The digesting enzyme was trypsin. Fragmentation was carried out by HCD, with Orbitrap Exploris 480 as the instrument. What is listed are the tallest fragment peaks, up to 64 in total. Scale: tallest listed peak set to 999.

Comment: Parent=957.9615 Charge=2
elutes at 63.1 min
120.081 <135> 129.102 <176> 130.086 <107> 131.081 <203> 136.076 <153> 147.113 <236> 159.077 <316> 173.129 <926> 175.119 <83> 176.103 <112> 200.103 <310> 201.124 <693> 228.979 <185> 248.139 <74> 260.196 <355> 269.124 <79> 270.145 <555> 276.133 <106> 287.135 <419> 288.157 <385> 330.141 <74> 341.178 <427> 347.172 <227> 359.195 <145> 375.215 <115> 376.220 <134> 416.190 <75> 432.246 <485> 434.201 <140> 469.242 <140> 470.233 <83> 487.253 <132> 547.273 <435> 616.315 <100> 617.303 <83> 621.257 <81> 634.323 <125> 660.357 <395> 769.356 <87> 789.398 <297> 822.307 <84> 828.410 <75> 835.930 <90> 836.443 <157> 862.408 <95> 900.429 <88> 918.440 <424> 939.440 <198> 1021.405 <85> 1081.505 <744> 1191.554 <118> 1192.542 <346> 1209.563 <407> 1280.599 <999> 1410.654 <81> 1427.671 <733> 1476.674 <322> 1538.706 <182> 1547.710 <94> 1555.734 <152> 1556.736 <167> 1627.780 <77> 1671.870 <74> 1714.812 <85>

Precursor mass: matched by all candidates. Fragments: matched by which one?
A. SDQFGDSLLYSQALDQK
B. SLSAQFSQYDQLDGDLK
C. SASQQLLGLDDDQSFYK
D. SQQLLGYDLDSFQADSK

B. Match counts for b and y ions: 2 for A, 13 for B, 2 for C and 1 for D.

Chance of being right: 99%
Fragment ions:
147.113	y1
260.196	y2
432.246	y4
547.273	y5
660.357	y6
1556.736	y13
1627.780	y14
1714.812	y15
201.124	b2
288.157	b3
359.195	b4
487.253	b5
634.323	b6
129.102	y1-H2O
130.086	y1-NH3
1410.654	y12-H2O
1538.706	y13-H2O
270.145	b3-H2O
341.178	b4-H2O
469.242	b5-H2O
470.233	b5-NH3
616.315	b6-H2O
617.303	b6-NH3
173.129	a2
131.081	internal SA-CO
159.077	internal SA
200.103	internal AQ
248.139	internal QF-CO
269.124	internal SAQ-H2O
276.133	internal QF
287.135	internal SAQ
347.172	internal AQF
120.081	imm. F
136.076	imm. Y